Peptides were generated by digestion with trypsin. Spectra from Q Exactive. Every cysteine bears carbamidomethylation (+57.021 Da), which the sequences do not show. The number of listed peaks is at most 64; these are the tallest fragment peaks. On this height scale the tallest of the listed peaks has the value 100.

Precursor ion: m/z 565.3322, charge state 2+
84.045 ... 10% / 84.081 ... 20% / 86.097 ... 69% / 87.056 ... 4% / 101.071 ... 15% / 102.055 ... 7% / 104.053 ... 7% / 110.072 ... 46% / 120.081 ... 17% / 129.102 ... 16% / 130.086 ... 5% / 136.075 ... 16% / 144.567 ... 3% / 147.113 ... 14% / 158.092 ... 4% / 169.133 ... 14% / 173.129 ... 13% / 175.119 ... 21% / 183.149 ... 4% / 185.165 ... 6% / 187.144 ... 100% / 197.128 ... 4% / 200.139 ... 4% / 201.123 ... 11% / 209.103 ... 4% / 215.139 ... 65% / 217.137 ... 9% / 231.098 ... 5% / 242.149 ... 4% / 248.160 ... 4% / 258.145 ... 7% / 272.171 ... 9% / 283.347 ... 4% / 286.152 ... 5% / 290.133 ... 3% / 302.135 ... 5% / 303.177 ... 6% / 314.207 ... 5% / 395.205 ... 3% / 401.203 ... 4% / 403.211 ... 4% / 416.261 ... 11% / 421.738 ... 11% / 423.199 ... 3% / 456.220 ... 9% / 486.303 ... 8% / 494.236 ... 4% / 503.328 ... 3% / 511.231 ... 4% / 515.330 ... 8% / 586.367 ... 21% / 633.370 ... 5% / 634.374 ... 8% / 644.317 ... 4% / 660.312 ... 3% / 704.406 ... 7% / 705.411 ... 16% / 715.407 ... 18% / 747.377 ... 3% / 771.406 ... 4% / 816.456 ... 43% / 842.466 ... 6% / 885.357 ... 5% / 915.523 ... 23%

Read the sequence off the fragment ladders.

The precursor at m/z 565.3322 with charge 2+ has a neutral mass of 1128.650 Da.

y ladder (C-terminus first), start = water + proton (19.018):
y1 175.119: +156.101 = R
y2 303.177: +128.058 = Q
y3 416.261: +113.084 = L/I
y4 515.330: +99.069 = V
y5 586.367: +71.037 = A
y6 715.407: +129.040 = E
y7 816.456: +101.049 = T
y8 915.523: +99.067 = V
MH+ minus the last y ion: 214.13 = a gap that may be L/I + T (this step gives no order)

b series read N-terminus first; origin at a proton (1.007):
b2 215.139: +214.132 = a gap that may be L/I + T (this step gives no order)
b3 314.207: +99.068 = V

Combined: (214.132 Da)VTEAVLQR. These steps give only the mass of each gap. Mass does not tell L from I, so L stands for either.

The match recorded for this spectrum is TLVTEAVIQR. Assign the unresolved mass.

214.132: TL, 214.132 by calculation
Whole peptide: calculated 1128.650 Da, measured 1128.650.

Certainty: 0.99
Peak annotations: 187.14 (a2), 86.10 (imm L/I), 215.14 (b2), 816.46 (y7), 915.52 (y8), 586.37 (y5), 175.12 (y1), 715.41 (y6), 101.07 (imm Q), 173.13 (internal-VT-CO), 416.26 (y3), 201.12 (internal-VT), 84.05 (imm E-H2O), 515.33 (y4), 102.06 (imm E), 303.18 (y2), 314.21 (b3), 286.15 (y2-NH3), 231.10 (internal-TE), 302.14 (internal-TEA), 158.09 (y1-NH3), 242.15 (internal-IQ), 401.20 (internal-VTEA), 197.13 (b2-H2O)